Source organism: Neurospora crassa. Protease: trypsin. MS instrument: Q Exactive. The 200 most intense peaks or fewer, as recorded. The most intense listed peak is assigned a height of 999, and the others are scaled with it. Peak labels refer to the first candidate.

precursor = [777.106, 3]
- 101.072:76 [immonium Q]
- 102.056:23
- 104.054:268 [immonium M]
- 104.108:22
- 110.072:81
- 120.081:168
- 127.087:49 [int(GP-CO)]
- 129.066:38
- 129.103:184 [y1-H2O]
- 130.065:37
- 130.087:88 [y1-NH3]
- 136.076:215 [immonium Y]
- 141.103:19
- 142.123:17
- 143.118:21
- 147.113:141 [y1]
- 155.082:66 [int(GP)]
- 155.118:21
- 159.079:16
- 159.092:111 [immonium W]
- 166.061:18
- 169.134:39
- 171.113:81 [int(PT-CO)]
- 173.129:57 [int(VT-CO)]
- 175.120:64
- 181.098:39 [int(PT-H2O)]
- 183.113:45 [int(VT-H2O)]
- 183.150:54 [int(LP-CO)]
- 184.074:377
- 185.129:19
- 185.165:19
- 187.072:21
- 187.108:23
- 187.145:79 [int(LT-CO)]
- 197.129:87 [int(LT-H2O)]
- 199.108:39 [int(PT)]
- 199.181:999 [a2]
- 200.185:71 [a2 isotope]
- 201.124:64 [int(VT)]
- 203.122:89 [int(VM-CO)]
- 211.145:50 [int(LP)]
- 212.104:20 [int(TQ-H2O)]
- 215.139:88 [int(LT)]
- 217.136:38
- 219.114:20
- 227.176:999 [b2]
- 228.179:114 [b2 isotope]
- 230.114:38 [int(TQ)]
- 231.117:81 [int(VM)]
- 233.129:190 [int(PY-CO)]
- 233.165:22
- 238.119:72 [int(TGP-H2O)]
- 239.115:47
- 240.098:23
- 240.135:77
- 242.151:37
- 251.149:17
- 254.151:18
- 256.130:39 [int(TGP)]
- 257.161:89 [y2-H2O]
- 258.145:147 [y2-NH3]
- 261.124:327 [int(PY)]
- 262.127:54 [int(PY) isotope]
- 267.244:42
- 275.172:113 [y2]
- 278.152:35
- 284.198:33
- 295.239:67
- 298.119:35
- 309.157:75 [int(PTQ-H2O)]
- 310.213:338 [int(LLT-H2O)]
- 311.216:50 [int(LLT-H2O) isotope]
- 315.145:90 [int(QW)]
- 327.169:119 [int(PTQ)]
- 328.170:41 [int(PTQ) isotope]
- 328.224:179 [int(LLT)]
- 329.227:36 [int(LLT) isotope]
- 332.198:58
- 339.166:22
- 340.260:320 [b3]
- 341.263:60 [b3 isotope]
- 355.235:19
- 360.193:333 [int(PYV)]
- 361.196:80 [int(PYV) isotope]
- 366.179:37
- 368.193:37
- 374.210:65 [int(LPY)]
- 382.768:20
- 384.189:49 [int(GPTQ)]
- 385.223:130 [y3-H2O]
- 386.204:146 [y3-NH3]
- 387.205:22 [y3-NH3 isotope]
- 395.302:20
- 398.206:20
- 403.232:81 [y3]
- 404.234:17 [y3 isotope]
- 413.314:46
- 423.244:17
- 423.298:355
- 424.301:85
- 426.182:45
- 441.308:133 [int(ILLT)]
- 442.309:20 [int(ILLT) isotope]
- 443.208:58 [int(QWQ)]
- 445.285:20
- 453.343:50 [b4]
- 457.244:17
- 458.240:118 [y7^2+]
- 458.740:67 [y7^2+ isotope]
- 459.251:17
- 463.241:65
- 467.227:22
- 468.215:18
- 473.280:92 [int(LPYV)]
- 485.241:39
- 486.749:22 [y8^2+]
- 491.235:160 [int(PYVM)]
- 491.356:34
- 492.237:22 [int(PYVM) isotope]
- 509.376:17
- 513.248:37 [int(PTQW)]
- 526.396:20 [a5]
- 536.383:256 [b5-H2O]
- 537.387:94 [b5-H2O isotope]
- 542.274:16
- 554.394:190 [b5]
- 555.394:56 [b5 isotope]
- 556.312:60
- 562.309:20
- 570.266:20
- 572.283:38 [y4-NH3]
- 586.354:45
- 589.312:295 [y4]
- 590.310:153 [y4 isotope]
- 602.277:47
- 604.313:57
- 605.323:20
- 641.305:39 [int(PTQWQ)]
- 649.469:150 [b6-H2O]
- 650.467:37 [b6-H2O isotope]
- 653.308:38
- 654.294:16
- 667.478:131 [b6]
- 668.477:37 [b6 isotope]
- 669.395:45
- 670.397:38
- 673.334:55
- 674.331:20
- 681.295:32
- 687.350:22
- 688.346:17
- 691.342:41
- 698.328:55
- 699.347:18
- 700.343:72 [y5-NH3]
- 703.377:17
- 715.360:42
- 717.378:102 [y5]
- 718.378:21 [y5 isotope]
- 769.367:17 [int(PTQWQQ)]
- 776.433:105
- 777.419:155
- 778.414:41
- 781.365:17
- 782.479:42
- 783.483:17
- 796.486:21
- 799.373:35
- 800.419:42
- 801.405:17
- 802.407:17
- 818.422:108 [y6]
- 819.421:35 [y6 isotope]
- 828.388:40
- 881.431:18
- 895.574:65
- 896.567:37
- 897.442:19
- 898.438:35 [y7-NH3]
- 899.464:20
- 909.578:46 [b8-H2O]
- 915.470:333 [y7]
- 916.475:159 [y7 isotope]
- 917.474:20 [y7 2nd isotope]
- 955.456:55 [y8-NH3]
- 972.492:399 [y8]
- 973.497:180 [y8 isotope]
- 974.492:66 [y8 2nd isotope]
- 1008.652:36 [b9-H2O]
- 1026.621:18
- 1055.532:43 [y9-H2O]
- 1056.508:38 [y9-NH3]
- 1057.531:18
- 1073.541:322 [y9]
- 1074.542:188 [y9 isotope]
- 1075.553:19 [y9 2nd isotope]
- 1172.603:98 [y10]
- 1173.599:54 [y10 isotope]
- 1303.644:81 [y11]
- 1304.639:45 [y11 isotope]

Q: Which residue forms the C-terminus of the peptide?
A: Lysine, symbol K.

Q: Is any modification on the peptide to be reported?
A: None.

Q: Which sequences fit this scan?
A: IILLTLPYVMVTGPTQWQQK
P(correct): 99%